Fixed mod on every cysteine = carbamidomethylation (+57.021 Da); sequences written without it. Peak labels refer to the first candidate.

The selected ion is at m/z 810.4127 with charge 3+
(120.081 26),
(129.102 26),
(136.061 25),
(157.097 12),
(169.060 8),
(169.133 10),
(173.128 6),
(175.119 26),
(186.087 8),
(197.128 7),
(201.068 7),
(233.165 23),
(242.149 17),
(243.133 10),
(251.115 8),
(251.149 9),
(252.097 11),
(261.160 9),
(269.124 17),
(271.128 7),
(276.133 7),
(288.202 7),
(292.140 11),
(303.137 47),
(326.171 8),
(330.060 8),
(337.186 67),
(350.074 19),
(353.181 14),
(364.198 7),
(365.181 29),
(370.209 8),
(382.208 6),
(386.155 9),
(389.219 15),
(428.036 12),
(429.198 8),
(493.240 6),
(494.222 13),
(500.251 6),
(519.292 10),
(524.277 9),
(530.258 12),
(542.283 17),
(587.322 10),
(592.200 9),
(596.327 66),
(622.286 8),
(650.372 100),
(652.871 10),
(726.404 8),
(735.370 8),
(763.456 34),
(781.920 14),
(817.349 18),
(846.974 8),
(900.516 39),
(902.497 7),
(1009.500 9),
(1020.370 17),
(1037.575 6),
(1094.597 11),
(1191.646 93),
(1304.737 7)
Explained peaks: 120.08 -> imm. F, 169.06 -> b2-NH3, 175.12 -> y1, 186.09 -> b2, 233.17 -> int FI-CO, 242.15 -> int QL, 243.13 -> int LE, 251.15 -> int HL, 261.16 -> int FI, 269.12 -> b3-H3PO4, 276.13 -> int QF, 288.20 -> y2, 292.14 -> int PGH, 350.07 -> b3-NH3, 370.21 -> int QLQ, 382.21 -> b4-H3PO4, 389.22 -> int LQF, 429.20 -> int PGHH, 519.29 -> y8++, 542.28 -> int PGHHL, 592.20 -> b5-NH3, 596.33 -> y10++, 650.37 -> y5, 652.87 -> y11++, 726.40 -> y12++, 763.46 -> y6, 781.92 -> y13-NH3++, 846.97 -> y14++, 900.52 -> y7, 902.50 -> y15-NH3++, 1037.58 -> y8, 1094.60 -> y9, 1191.65 -> y10, 1304.74 -> y11
Sequence: QGT(+79.97)LEQLQFIPGHHLPQHLR [99%]
Formula: C106H166N33O31P
Precursor mass error: -0.1 ppm
Backbone bonds with an ion: 12 of 19
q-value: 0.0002
Source protein: Protein shisa-7 (Shisa7, Q8C3Q5)
Organism: Mus musculus
Measured neutral mass: 2428.216 Da

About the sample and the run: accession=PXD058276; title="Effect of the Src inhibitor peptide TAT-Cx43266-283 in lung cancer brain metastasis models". Sample source (organism): Mus musculus. Sample details: extract: phosphopeptides (titanium dioxide enrichment). Proteins were cut into peptides with trypsin. Instrument used: Q Exactive.